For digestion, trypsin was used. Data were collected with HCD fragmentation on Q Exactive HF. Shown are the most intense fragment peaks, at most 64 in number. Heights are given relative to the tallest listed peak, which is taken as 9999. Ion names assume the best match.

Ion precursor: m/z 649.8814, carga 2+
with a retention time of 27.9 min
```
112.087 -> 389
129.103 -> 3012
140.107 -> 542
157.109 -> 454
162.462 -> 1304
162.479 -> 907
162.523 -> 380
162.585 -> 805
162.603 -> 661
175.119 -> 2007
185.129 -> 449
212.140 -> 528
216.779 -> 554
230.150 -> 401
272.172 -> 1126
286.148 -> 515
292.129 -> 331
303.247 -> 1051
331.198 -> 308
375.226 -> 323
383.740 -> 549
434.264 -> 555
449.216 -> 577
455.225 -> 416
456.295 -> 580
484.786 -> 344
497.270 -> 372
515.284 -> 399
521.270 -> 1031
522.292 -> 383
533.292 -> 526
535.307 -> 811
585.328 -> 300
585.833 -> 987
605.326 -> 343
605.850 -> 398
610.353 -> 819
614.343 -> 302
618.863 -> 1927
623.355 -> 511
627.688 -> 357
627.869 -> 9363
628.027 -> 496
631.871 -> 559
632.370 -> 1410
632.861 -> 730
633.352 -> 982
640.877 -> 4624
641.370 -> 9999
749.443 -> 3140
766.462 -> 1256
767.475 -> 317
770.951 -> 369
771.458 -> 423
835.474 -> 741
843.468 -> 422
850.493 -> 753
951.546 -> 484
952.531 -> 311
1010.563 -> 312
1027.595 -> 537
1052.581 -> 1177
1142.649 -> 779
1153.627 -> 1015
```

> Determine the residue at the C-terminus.
Arginine [R].

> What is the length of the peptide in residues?
It contains 11 residues.

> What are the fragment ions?
y(1) +R 175.119
y(2) +P 272.172
y(3) +K[+56.0262] 456.295
y(6) +PGR 766.462
y(6)++ 383.740
y(7)++ +T 434.264
y(8)++ +T 484.786
y(9)++ +T 535.307
y(10)++ +T 585.833
b(2) +KT 230.150
b(3) +T 331.198
b(5) +TT 533.292
b(8) +PGR 843.468
b(9) +K[+56.0262] 1027.595
y(1)-H2O 157.109
y(6)-NH3 749.443
y(6)-NH3++ 375.226
y(7)-NH3 850.493
y(8)-NH3 951.546
y(9)-NH3 1052.581
y(10)-NH3 1153.627
b(2)-H2O 212.140
b(5)-H2O 515.284
b(9)-NH3 1010.563
precursor-H2O++ 640.877
precursor-NH3++ 641.370
imm R-NH3 112.087

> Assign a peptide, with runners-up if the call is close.
KTTTTPGRK[+56.0262]PR
ID confidence: high

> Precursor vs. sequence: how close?
m/z (calc) = 649.8806; error = +1.2 ppm.

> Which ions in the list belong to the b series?
b2, b3, b5, b8 and b9.

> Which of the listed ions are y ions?
y1, y2, y3, y6, y7, y8, y9 and y10.

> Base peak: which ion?
Assignment for m/z 641.370: precursor-NH3++, i.e. the whole peptide after loss of ammonia.